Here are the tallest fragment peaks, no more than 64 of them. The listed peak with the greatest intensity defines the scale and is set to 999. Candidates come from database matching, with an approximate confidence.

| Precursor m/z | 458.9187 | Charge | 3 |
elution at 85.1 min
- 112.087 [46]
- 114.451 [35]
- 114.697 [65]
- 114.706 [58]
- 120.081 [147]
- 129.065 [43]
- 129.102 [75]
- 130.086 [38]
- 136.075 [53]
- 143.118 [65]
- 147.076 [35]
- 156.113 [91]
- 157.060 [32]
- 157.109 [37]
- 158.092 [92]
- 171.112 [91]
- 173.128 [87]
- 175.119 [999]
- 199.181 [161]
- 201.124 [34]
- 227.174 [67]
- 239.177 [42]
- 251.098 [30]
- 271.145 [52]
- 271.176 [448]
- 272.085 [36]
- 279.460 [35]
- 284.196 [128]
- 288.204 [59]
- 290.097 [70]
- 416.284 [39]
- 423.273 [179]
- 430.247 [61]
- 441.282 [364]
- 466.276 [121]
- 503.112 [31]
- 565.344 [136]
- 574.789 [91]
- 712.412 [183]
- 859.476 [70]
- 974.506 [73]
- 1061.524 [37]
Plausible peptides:
1. ILSSDFFVYKR | very strong
Mods: none
Molecular formula: C66H99N15O17
Monoisotopic mass: 1373.7343 Da
Explained intensity: 55%
Bonds covered: 7 of 10
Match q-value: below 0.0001
Protein: Heptaprenyl diphosphate synthase component I (BATR1942_09250, A0ABM5LY72)
Precursor neutral mass: 1373.734 Da
Peak assignments: Imm-R-NH3 (112.09), Imm-F (120.08), Imm-Y (136.08), y1-H2O (157.11), y1-NH3 (158.09), internal LS-CO (173.13), y1 (175.12), a2 (199.18), internal LS (201.12), b2 (227.17), internal SSD-H2O (272.09), internal SSD (290.10), y6^2 (430.25), y3 (466.28), y4 (565.34), y9^2 (574.79), y5 (712.41), y6 (859.48), y7 (974.51)

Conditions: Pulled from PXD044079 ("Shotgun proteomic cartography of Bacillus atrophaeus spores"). The sample comes from Bacillus atrophaeus ATCC 9372. The sample: strain: ATCC 9372; material: spores; extract: SDS-PAGE single band, trypsin digest. Protease used: trypsin. Tandem mass spectra were obtained on Q Exactive HF.